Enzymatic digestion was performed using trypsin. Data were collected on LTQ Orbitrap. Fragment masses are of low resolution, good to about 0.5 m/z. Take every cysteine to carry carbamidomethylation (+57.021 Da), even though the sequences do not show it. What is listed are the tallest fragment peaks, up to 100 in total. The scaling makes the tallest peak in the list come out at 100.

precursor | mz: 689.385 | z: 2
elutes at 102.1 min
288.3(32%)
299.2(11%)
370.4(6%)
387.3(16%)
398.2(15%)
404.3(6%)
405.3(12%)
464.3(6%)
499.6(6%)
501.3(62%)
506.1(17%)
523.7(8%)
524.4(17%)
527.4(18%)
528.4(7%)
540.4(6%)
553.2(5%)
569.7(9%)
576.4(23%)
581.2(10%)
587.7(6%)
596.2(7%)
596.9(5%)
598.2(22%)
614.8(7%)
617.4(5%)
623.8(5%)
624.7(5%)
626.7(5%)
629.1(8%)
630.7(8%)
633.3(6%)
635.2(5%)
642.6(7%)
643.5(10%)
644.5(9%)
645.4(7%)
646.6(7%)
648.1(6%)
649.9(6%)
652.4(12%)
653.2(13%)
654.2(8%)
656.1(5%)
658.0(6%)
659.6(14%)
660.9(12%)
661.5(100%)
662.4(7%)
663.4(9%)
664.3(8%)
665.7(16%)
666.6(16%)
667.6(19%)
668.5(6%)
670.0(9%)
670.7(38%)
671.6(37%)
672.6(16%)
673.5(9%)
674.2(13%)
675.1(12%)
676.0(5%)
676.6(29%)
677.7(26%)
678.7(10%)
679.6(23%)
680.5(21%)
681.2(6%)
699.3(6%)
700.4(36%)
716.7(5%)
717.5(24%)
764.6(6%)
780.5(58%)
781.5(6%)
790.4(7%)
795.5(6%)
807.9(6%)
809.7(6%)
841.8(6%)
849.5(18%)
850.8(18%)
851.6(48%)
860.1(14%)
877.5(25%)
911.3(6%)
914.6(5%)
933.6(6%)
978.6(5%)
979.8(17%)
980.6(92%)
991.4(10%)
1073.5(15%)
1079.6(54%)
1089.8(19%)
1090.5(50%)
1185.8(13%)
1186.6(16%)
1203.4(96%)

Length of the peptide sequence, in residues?
Residues: 12.

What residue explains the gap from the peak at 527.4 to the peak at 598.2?
Measured gap 70.8 versus residue mass 71.0: a match to alanine (A).

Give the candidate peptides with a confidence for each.
ANIVEALCNVIR[Label:13C(6)]
Conf.: 99%

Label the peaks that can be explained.
299.2 is b3 | 398.2 is b4 | 527.4 is b5 | 528.4 is b5 isotope | 540.4 is y9^2+ | 596.9 is y10^2+ | 598.2 is b6 | 780.5 is y6 | 781.5 is y6 isotope | 851.6 is y7 | 980.6 is y8 | 1079.6 is y9

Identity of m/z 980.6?
m/z 980.6: y8, the last 8 residues (EALCNVIR), charge 1+.